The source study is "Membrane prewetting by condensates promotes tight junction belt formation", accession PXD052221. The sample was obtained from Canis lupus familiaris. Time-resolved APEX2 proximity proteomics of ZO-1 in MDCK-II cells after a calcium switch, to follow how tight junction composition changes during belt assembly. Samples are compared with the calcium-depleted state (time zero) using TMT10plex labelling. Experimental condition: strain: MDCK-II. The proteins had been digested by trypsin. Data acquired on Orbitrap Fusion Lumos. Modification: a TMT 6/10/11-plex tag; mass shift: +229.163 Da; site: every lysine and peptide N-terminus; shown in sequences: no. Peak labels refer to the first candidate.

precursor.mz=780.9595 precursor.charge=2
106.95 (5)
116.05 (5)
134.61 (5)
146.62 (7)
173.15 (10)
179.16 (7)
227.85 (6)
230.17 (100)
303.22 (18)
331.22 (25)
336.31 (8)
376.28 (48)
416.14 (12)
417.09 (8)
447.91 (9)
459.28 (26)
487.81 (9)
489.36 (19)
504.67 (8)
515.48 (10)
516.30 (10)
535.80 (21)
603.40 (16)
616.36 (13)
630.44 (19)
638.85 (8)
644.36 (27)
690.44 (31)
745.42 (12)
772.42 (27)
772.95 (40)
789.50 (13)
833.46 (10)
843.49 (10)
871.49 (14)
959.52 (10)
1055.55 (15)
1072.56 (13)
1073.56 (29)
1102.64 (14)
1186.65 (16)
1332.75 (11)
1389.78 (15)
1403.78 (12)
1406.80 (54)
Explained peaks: [(230.17, "tag ion"), (303.22, "a1"), (331.22, "b1"), (376.28, "y1"), (459.28, "b2"), (489.36, "y2"), (516.30, "b3"), (603.40, "y3"), (616.36, "a4"), (644.36, "b4"), (690.44, "y4"), (772.42, "b5"), (789.50, "y5"), (871.49, "b6"), (1072.56, "b8"), (1102.64, "y8")]
Peptide: TQGQQVSNLK (confidence 99%)
Mods: only the fixed ones | Monoisotopic mass: 1559.9037 Da | Precursor error: +0.5 ppm | Bonds covered: 9 of 9 | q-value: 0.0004 | Protein: Enhancer of mRNA-decapping protein 3 (EDC3, A0A8C0MWV1)